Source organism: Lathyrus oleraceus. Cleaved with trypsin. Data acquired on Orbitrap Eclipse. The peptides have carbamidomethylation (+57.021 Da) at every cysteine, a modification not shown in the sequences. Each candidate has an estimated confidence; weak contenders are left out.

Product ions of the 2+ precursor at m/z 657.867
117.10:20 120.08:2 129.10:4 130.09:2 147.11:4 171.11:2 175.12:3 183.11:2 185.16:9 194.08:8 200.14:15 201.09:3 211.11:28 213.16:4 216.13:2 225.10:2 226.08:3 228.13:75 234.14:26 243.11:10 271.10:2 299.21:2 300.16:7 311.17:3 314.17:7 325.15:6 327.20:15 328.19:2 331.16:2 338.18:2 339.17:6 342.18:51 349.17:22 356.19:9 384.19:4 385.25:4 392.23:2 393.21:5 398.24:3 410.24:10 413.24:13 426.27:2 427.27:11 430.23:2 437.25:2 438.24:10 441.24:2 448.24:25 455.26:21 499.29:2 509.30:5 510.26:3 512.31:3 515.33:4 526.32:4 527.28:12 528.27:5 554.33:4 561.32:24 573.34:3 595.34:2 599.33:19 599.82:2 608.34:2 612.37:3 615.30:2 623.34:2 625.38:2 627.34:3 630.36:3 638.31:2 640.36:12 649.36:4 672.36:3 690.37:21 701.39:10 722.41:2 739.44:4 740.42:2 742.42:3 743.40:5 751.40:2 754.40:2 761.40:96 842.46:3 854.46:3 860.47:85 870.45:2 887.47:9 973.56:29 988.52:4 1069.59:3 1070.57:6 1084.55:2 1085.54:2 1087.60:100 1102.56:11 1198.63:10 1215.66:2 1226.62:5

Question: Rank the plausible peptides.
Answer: VQNLVAEIVDSK
P(correct): 0.99

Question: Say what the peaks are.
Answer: y1 at 147.11, y2 at 234.14, y3 at 349.17, y4 at 448.24, y5 at 561.32, y6 at 690.37, y7 at 761.40, y8 at 860.47, y9 at 973.56, y10 at 1087.60, y11 at 1215.66, y11++ at 608.34, b2 at 228.13, b3 at 342.18, b4 at 455.26, b5 at 554.33, b7 at 754.40, y1-H2O at 129.10, y1-NH3 at 130.09, y2-H2O at 216.13, y3-H2O at 331.16, y4-H2O at 430.23, y6-H2O at 672.36, y7-H2O at 743.40, y8-H2O at 842.46, y10-H2O at 1069.59, y10-NH3 at 1070.57, y11-NH3 at 1198.63, y11-H2O++ at 599.33, y11-NH3++ at 599.82, b2-NH3 at 211.11, b3-NH3 at 325.15, b4-H2O at 437.25, b4-NH3 at 438.24, a2 at 200.14, a4 at 427.27, prec-NH3++ at 649.36, VA internal at 171.11, AE internal at 201.09, QN internal at 243.11, VAE internal at 300.16, AEI internal at 314.17, QNL internal at 356.19, NLVA internal at 398.24, LVAE internal at 413.24
Likely interfering peptide: VINTWADIINR (2+), giving y1 at 175.12, b2 at 213.16, b3 at 327.20, y4 at 515.33, y5 at 630.36, y6 at 701.39, y7 at 887.47, y8 at 988.52, y9 at 1102.56